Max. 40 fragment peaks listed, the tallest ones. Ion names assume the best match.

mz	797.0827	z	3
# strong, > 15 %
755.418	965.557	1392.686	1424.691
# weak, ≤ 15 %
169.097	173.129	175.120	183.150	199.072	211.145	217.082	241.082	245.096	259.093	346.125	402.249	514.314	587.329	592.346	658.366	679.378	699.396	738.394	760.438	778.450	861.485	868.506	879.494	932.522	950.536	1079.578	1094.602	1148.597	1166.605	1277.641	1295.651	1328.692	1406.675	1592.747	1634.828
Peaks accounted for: 169.097 = int(PA), 175.120 = y1, 183.150 = int(PL-CO), 199.072 = int(ES-H2O), 211.145 = int(PL), 217.082 = int(ES), 241.082 = int(EE-H2O), 259.093 = int(EE), 346.125 = int(ESE), 402.249 = y3, 587.329 = y5, 592.346 = b5, 658.366 = y6, 679.378 = b6, 738.394 = y7-NH3, 755.418 = y7, 760.438 = b7-H2O, 778.450 = b7, 861.485 = b8-H2O, 868.506 = y8, 879.494 = b8, 932.522 = b9-H2O, 950.536 = b9, 965.557 = y9, 1079.578 = b10, 1094.602 = y10, 1148.597 = b11-H2O, 1166.605 = b11, 1277.641 = b12-H2O, 1295.651 = b12, 1406.675 = b13-H2O, 1424.691 = b13, 1634.828 = b15
Leading candidate: LDLLHSVTAESEEPLPAGQLNR
P(correct): 0.50
Next best: LDLLHSVTAESEEPLPAGQINR, 0.50
I/L variants: identical fragment masses.
Neutral mass: 2388.226 Da

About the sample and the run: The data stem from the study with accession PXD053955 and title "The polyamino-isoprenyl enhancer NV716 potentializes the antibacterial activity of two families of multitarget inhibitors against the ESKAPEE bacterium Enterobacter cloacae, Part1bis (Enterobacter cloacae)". Species sampled: Enterobacter cloacae. The sample: strain: ATCC 23355; material: cell lysate; extract: streptavidin enrichment of click-labelled proteins. Digested with trypsin. Source instrument: Q Exactive Plus. Charge deconvolution was applied to those fragments whose charge was readable.